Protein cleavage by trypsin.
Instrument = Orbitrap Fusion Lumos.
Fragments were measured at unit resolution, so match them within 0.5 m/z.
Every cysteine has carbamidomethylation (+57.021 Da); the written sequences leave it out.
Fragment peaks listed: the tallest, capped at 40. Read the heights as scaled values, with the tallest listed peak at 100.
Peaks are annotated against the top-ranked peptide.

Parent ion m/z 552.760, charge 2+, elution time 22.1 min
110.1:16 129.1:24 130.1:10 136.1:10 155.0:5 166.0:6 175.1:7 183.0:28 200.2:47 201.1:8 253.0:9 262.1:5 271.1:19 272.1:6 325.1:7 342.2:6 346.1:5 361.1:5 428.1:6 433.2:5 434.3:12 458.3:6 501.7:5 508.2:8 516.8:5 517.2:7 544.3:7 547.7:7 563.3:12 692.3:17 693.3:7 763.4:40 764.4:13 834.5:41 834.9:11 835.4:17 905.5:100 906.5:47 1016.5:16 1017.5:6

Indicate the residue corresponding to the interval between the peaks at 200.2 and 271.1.
Observed difference: 70.9. Matching residue: alanine (A). Residue mass: 71.0.

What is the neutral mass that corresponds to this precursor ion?
Result 1103.505 Da; calc: (m/z − 1.00728) × 2.

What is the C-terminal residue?
Arginine, R.

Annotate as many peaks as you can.
175.1,y_1 +R
434.3,y_4 +AGM
563.3,y_5 +E
692.3,y_6 +E
763.4,y_7 +A
834.5,y_8 +A
905.5,y_9 +A
517.2,y_10(2+) +Q
200.2,b_2 +AQ
271.1,b_3 +A
342.2,b_4 +A
346.1,y_3-17
1016.5,y_10-17
183.0,b_2-17
253.0,b_3-18
325.1,b_4-17
693.3,y_6 isotope
764.4,y_7 isotope
906.5,y_9 isotope
1017.5,y_10-17 isotope

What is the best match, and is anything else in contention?
AQAAAEEAGMR
Probability correct: 0.99

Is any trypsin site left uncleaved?
It has none.

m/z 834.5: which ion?
The peak at m/z 834.5 belongs to y_8, i.e. the last 8 residues (AAEEAGMR), charge 1+.

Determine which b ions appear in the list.
b2, b3 and b4.

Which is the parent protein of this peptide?
Uncharacterized protein (CHLRE_06g255100v5, A0A2K3DMB8), residues 272 to 282.